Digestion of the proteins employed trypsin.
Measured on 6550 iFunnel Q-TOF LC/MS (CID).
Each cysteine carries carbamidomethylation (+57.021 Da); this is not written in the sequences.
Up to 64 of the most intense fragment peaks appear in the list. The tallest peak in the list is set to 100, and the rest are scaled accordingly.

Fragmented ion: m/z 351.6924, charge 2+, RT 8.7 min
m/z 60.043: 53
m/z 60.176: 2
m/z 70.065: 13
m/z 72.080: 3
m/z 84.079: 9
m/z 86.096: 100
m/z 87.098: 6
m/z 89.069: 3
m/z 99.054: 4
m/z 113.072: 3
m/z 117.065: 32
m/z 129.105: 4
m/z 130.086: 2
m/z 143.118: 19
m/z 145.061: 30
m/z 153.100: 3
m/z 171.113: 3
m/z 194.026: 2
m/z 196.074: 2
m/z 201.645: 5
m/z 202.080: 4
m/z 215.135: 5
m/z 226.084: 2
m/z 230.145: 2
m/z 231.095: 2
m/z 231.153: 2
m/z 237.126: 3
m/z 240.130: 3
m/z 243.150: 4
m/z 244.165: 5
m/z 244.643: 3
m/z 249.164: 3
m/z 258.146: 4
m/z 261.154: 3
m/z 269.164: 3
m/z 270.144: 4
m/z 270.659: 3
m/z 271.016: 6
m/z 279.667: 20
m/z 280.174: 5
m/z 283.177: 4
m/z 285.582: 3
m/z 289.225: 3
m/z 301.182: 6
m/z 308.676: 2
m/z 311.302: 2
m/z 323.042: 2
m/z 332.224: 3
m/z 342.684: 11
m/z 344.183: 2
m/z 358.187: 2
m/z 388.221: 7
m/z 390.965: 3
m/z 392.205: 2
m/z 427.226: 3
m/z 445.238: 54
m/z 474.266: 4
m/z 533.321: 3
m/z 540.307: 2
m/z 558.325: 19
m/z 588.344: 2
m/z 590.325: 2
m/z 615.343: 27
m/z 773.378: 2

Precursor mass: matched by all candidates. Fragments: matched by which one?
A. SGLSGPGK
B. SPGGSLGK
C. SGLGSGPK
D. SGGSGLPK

(C)
The b and y ions that match come to 7 for A, 1 for B, 9 for C and 6 for D.

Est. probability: 0.99
What each peak is: 60.043 is a1, 70.065 is imm(P), 84.079 is imm(K-NH3), 86.096 is imm(L/I), 87.098 is imm(L/I) iso1, 117.065 is a2, 130.086 is y1-NH3, 143.118 is int GL-CO, 145.061 is b2, 171.113 is int GL, 202.080 is int GSG, 230.145 is a3, 240.130 is b3-H2O, 244.165 is y2, 258.146 is b3, 270.659 is y6-H2O++, 279.667 is y6++, 283.177 is y3-H2O, 301.182 is y3, 342.684 is p-H2O++, 388.221 is y4, 427.226 is y5-H2O, 445.238 is y5, 540.307 is y6-H2O, 558.325 is y6, 615.343 is y7